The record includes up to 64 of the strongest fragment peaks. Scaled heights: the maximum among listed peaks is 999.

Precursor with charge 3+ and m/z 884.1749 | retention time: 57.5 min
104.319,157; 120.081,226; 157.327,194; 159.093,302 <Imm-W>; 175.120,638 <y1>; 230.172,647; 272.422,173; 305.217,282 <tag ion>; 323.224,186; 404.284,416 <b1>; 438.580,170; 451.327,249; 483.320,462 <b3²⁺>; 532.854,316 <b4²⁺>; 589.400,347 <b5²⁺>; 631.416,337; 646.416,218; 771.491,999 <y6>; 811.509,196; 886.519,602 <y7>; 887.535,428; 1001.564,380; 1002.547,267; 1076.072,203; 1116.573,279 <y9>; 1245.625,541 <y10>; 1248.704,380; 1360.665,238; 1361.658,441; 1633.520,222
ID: [TMTpro]-VK[TMTpro]EVLLDEDDDLWIALR (prob. 99%)
PTMs: a TMTpro tag on the N-terminus and a TMTpro tag on K2
Chemical formula: C108[13C]14H198N24[15N]4O36
Calculated monoisotopic mass: 2649.4875 Da
Error: +5.8 ppm
Source protein: Syntaxin-binding protein 1 (Stxbp1, O08599)
Residues: 276-292
Protein's organism: Mus musculus
Order not shown by the fragments: K2-E3, L6-D7, L12-L16

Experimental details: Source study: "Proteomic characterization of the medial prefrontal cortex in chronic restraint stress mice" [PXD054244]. The sample under study is from Mus musculus. Conditions of this sample: material: medial prefrontal cortex. The peptides result from digestion with trypsin. The data come from Orbitrap Fusion Lumos.